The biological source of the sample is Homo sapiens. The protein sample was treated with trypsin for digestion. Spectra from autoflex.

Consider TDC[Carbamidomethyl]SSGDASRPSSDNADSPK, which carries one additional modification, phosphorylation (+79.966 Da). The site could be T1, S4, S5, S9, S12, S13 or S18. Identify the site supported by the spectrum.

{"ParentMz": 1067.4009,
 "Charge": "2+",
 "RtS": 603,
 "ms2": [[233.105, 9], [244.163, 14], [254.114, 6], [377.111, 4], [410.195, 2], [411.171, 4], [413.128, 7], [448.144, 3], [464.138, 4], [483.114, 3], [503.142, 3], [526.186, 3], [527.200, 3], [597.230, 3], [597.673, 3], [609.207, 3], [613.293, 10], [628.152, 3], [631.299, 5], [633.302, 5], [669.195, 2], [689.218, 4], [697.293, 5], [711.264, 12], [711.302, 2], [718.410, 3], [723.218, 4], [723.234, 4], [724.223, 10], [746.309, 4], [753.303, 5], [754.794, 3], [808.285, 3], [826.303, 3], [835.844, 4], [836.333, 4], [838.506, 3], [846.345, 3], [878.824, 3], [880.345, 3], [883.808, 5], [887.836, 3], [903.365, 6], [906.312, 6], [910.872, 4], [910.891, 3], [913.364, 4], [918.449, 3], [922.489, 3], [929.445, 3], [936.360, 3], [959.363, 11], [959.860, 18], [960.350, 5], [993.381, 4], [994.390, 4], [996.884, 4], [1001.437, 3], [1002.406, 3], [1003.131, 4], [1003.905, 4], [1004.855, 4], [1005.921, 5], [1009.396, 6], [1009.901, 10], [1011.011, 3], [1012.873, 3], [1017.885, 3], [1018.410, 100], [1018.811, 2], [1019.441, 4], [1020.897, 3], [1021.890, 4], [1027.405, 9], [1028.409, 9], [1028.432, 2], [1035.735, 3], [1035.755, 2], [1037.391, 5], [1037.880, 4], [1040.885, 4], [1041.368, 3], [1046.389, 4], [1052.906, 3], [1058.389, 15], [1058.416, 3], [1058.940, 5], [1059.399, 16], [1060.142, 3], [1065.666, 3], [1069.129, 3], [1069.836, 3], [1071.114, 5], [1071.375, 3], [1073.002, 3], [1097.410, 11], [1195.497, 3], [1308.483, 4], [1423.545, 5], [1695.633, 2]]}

The site turns out to be S18: TDC[Carbamidomethyl]SSGDASRPSSDNADS[Phospho]PK. Take y3 at 411.171, y6 at 711.264 and b14 at 1423.545: this evidence fits S18 and not S13. When tested against y3 at 411.171, y6 at 711.264 and b14 at 1423.545, the placement at S18 holds and the placement at S12 does not. On the basis of y6 at 711.264, b10 at 1037.391 and y10 at 1097.410, the site that fits is S18, not S9.

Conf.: 99%
Assignments:
y2: 244.163
y3: 411.171
y4: 526.186
y5: 597.230
y6: 711.264
y7: 826.303
y10: 1097.410
y16²⁺: 835.844
y18²⁺: 959.363
b3: 377.111
b4: 464.138
b7: 723.218
b10: 1037.391
b14: 1423.545
y6-H3PO4: 613.293
y7-H2O: 808.285
y13-H2O²⁺: 697.293
y14-H2O²⁺: 754.794
a10: 1009.396
precursor-H3PO4²⁺: 1018.410
precursor-H2O²⁺: 1058.389
y18²⁺ M+1: 959.860